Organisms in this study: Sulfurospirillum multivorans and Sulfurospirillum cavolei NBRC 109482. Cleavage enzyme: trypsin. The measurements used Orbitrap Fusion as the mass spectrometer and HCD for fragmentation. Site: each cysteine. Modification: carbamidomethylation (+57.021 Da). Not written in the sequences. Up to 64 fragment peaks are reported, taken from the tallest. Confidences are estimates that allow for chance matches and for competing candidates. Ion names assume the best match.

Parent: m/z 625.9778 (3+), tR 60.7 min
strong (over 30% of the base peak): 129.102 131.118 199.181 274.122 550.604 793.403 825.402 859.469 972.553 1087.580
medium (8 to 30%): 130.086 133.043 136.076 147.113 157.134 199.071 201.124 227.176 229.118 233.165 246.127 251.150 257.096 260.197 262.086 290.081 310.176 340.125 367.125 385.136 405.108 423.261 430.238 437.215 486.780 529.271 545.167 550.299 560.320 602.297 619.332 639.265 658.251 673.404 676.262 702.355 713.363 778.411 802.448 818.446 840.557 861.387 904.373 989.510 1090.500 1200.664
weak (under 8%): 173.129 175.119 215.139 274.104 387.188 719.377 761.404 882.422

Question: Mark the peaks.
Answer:
y1	147.113
y2	310.176
y3	423.261
y4	560.320
y5	673.404
y6	802.448
y7	859.469
y7^2	430.238
y8	972.553
y8^2	486.780
y9	1087.580
y10	1200.664
b2	274.122
b6	676.262
b8	904.373
y1-H2O	129.102
y1-NH3	130.086
b6-H2O	658.251
a2	246.127
int LD-CO	201.124
int TL	215.139
int LD	229.118
int LH	251.150
int CE-CO	262.086
int DGT	274.104
int CE	290.081
int DGTL	387.188
int CED	405.108
int GELH	437.215
immonium C(cam)	133.043
immonium Y	136.076

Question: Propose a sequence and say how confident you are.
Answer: {"LCEDGTLDIGELHLYK": 0.99}

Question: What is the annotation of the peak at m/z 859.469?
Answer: The peak at m/z 859.469 is y7: the last 7 residues (GELHLYK), charge 1+.

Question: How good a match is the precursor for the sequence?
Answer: Calculated m/z: 625.9767; error: +1.7 ppm.

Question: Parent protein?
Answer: ADP-ribose 1''-phosphate phophatase-like protein (SMUL_2552, A0AA86ANJ9, Sulfurospirillum multivorans), residues 49 to 64.

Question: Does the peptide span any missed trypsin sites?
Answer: Missed cleavages: none.